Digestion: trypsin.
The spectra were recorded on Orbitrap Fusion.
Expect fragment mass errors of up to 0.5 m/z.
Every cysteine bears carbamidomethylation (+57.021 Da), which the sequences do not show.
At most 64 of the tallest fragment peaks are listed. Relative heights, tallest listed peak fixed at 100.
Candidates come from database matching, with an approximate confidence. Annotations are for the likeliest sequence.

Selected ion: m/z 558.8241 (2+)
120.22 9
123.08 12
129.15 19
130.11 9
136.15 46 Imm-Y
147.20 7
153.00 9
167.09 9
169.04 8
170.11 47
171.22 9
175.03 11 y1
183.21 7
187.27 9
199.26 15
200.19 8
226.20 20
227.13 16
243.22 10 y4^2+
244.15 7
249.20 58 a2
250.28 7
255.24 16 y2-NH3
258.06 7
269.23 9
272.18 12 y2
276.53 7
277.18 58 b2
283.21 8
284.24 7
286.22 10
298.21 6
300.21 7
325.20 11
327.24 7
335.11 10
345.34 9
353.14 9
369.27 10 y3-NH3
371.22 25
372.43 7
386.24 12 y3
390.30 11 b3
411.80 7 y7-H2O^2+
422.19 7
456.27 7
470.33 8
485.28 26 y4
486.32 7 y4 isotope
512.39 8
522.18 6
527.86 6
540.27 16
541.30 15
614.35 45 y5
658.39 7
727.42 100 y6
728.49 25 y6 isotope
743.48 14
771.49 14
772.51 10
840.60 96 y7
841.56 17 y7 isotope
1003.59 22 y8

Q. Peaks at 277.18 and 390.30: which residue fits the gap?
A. Measured gap 113.12 versus residue mass 113.08: a match to leucine or isoleucine (L/I).

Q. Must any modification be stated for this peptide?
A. Nope.

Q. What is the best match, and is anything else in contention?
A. IYIIEVNPR (prob. 99%)

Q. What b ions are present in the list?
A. b2 and b3.

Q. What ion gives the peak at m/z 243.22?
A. That's y4^2+ at m/z 243.22, in other words the last 4 residues (VNPR), charge 2+.